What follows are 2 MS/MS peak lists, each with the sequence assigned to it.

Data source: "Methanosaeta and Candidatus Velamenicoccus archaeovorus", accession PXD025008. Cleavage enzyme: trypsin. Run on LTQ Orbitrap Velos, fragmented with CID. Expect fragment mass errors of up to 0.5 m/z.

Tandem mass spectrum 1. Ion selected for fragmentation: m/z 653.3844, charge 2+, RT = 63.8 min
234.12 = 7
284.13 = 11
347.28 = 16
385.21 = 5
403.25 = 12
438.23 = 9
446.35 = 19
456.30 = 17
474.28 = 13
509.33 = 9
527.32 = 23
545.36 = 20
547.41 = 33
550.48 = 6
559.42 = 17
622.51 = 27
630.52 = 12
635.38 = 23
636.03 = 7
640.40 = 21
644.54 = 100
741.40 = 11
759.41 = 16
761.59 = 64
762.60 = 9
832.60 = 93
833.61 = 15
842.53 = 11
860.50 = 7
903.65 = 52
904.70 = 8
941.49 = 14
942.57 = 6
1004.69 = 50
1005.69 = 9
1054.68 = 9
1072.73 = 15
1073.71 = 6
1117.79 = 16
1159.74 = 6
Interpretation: TSLTAAITTVLSK (prob. 0.99)
Modified residues: none
Interpreted peaks:
234.12 → y2
284.13 → b3-H2O
347.28 → y3
385.21 → b4-H2O
403.25 → b4
446.35 → y4
456.30 → b5-H2O
474.28 → b5
527.32 → b6-H2O
545.36 → b6
547.41 → y5
550.48 → y11-H2O++
559.42 → y11++
630.52 → y6-H2O or a7
640.40 → b7-H2O
644.54 → p-H2O++
741.40 → b8-H2O
759.41 → b8
761.59 → y7
762.60 → y7 13C
832.60 → y8
833.61 → y8 13C
842.53 → b9-H2O
860.50 → b9
903.65 → y9
904.70 → y9 13C
1004.69 → y10
1005.69 → y10 13C
1054.68 → b11-H2O
1072.73 → b11
1073.71 → b11 13C
1117.79 → y11
1159.74 → b12

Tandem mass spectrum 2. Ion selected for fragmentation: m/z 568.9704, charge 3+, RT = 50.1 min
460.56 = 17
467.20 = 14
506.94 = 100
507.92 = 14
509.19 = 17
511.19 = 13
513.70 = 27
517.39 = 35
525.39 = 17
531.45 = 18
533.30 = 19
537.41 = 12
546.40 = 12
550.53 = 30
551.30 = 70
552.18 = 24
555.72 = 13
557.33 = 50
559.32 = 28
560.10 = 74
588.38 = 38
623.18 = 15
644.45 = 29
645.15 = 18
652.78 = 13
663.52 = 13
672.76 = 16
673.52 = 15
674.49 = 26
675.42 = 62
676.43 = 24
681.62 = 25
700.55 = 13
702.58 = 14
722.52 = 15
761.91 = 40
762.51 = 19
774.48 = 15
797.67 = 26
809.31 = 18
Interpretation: TGEGTALSLTVSGAVVDK (prob. 0.90)
Modified residues: none
Interpreted peaks:
460.56 → y4
506.94 → b11-H2O++
517.39 → b6
531.45 → y5
588.38 → y6
675.42 → y7
676.43 → y7 13C
722.52 → b16++
774.48 → y8